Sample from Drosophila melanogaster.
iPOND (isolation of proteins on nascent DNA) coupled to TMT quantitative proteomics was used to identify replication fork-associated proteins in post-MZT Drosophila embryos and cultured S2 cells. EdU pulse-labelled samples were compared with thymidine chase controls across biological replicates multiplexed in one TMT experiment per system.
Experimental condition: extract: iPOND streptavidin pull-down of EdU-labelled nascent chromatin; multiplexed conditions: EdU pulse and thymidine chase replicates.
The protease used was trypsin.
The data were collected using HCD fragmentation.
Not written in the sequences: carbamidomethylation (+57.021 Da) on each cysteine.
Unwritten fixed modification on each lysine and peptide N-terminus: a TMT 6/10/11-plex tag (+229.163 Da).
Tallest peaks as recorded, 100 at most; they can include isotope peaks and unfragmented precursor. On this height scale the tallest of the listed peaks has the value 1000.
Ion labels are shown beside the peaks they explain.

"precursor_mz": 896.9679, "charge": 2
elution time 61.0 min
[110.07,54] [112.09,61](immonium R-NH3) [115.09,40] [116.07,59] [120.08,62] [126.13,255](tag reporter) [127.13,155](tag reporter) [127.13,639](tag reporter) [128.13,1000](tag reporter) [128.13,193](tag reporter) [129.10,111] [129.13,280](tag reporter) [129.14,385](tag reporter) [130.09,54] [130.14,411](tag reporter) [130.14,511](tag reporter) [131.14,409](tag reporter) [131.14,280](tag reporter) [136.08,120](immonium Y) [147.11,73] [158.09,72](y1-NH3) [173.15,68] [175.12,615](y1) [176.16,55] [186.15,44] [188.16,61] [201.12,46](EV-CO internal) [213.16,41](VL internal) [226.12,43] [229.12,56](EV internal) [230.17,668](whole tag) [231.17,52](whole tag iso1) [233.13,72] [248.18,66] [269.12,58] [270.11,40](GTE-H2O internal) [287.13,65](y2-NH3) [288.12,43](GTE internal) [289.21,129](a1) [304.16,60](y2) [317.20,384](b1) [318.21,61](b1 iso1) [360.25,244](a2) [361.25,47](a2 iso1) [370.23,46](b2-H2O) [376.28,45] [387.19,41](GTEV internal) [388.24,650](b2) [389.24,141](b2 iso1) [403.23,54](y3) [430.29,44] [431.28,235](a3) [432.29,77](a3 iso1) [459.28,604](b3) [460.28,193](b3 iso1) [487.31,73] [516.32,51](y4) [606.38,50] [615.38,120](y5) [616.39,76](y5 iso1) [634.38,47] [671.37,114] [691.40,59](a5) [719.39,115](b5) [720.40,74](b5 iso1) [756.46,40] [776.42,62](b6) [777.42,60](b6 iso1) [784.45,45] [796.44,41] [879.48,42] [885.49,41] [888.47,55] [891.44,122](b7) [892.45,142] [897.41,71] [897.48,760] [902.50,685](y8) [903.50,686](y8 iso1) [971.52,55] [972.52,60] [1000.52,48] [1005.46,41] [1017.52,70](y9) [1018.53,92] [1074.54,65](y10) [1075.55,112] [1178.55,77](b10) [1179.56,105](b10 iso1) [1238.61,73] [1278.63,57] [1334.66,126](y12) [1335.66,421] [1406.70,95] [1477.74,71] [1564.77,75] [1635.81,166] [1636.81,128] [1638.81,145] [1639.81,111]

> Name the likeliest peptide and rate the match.
1. SAAPYGDGTEVLVER | firm

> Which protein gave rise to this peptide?
SD19268p (Dmel\CG8778, A1Z934), residues 27 to 41.

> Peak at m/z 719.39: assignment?
m/z 719.39 is due to b5, that is, the first 5 residues (SAAPY), charge 1+.

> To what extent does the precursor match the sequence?
The calculated m/z comes out at 896.9676, for an error of +0.4 ppm.

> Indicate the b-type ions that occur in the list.
b1, b2, b3, b5, b6, b7 and b10.